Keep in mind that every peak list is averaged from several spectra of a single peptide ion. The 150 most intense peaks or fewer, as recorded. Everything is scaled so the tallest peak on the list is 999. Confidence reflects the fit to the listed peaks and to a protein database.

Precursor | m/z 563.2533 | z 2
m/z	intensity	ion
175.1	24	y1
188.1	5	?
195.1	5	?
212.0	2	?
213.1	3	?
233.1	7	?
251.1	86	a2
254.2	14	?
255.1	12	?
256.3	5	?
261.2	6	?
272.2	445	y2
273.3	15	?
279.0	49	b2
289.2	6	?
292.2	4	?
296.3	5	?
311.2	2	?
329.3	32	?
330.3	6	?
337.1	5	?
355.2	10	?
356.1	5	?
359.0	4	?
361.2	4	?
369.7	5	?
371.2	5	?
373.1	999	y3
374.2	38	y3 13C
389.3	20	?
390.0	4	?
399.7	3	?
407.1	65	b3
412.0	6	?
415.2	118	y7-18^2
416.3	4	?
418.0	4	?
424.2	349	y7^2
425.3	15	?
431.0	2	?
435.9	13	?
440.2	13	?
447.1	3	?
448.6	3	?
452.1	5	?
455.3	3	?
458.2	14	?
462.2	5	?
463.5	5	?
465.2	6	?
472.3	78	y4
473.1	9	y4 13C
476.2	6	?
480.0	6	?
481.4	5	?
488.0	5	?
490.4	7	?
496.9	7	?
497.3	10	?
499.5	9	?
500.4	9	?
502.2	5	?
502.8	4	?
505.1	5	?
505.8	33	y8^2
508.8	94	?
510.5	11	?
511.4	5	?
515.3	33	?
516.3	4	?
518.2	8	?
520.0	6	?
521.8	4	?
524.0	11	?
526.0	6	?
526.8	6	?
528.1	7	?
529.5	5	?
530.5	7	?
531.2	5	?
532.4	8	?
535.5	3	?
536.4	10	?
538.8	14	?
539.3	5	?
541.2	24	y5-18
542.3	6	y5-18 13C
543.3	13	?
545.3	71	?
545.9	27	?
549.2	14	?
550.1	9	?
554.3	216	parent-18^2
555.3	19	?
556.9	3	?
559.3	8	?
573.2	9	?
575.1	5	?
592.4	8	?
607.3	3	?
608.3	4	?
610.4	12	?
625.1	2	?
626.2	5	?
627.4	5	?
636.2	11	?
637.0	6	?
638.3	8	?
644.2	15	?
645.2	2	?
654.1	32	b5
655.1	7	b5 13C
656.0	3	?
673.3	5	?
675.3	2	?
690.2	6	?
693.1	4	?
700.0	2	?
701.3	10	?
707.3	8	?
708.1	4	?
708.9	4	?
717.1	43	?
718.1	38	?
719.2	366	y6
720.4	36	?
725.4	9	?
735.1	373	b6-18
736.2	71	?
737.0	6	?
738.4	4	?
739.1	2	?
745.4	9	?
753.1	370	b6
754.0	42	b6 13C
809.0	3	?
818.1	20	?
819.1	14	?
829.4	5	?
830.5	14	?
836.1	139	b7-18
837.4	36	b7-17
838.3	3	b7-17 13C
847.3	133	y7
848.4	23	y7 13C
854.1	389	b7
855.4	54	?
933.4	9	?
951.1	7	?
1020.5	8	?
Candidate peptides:
- DYQC(+57.02)SVTPR [0.99]
Mods: carbamidomethylation on C4 | Molecular formula: C46H72N14O17S | Intensity explained: 78% | Bonds covered: 7 of 8 | From protein: Uncharacterized protein YggN (yggN, P0ADS9) | Residues: 21-29 | Order not fixed by the main ion series: C4-S5

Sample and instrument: The analysed material came from Escherichia coli. Frag. method: CID. Fragment tolerance: 0.5 m/z.